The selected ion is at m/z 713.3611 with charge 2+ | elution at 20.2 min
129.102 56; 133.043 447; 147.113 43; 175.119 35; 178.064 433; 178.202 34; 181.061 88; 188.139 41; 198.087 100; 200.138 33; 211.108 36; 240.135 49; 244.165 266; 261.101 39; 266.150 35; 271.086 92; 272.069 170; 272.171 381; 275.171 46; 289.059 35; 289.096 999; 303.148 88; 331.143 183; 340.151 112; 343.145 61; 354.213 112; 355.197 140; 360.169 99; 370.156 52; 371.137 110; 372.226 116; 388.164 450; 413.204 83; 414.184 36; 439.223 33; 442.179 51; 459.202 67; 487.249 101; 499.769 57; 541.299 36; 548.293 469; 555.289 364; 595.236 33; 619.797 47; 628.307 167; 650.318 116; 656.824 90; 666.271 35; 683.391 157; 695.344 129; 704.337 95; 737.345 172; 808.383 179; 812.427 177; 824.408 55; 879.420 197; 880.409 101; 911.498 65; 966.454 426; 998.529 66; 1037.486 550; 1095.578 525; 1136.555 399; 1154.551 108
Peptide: LGC(+57.02)PSVEKPGEPR
Chance of being right: 0.99
Modifications: carbamidomethylation on C3; Chemical formula: C60H100N18O20S; Explained intensity: 40%; Bond coverage: 10 of 12; Measured neutral mass: 1424.708 Da; Residues the ladder does not order: P9-E11
Matched peaks: 133.043 (Imm-C(cam)), 175.119 (y1), 272.171 (y2), 303.148 (a3), 331.143 (b3), 355.197 (EKP internal), 413.204 (PSVE internal), 499.769 (y9++), 541.299 (PSVEK internal), 548.293 (y10++), 555.289 (y5), 619.797 (y11-NH3++), 628.307 (y11++), 656.824 (y12++), 683.391 (y6), 812.427 (y7), 911.498 (y8), 998.529 (y9), 1095.578 (y10), 1136.555 (b11-H2O), 1154.551 (b11)
Likely also present: C(+57.02)QVASAASYDQPK, 2+, precursor 712.83. Ions: 147.113 (y1), 244.165 (y2), 289.096 (b2), 372.226 (y3), 388.164 (b3), 459.202 (b4), 487.249 (y4), 650.318 (y5), 737.345 (y6), 808.383 (y7), 879.420 (y8), 966.454 (y9), 1037.486 (y10)

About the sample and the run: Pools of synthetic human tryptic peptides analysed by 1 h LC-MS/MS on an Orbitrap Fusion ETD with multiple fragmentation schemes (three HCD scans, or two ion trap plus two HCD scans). Conditions of this sample: run type: standard. Tandem mass spectra were obtained by HCD. Material: synthetic peptides.